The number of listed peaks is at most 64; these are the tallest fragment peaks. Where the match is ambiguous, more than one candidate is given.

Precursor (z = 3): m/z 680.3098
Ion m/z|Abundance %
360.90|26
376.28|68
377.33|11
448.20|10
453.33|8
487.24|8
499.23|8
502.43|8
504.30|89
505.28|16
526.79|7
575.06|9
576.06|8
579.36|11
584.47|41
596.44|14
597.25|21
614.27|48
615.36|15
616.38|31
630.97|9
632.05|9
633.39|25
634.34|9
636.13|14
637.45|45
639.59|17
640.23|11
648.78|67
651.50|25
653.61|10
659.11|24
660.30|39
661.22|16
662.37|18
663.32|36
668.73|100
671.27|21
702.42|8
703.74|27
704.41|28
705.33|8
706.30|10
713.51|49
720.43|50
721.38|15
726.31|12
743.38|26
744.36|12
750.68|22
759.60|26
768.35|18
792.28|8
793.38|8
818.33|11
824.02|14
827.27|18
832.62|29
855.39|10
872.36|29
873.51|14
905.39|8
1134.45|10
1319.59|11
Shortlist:
- NSGQNLEEDM[Oxidation]GQSEQK[TMT6plex] (very high)
PTMs: oxidation on M10 and a TMT 6/10/11-plex tag on K16 | Formula: C77[13C]4H132N23[15N]O35S | Calculated monoisotopic mass: 2037.9112 Da | Precursor error: -1.8 ppm | Backbone bonds with an ion: 10 of 15 | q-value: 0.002 | Protein: GrpE protein homolog 1, mitochondrial (GRPEL1, Q9HAV7) | Protein positions: 35-50 | Observed mass: 2037.908 Da
Fragment ions:
| m/z | ion |
|---|---|
| 376.28 | y1+ |
| 504.30 | y2+ |
| 633.39 | y3+ |
| 720.43 | y4+ |
| 360.90 | y4++ |
| 905.39 | y6+ |
| 453.33 | y6++ |
| 526.79 | y7++ |
| 584.47 | y8++ |
| 648.78 | y9++ |
| 713.51 | y10++ |
| 614.27 | b6+ |
| 743.38 | b7+ |
| 872.36 | b8+ |
| 1134.45 | b10+ |
| 596.44 | b11++ |
| 1319.59 | b12+ |
| 660.30 | b12++ |
| 703.74 | b13++ |
| 768.35 | b14++ |
| 832.62 | b15++ |
| 616.38 | y3-NH3+ |
| 702.42 | y4-H2O+ |
| 597.25 | b6-NH3+ |
| 726.31 | b7-NH3+ |
| 651.50 | b12-H2O++ |
| 377.33 | y1+ isotope |
| 505.28 | y2+ isotope |
| 634.34 | y3+ isotope |
| 721.38 | y4+ isotope |
| 744.36 | b7+ isotope |
| 873.51 | b8+ isotope |

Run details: Species: Homo sapiens. Conditions of this sample: fraction: 2. The enzyme used for digestion was trypsin. Instrument: Orbitrap Fusion Lumos (fragmentation by CID). Fragments were measured at unit resolution, so match them within 0.5 m/z.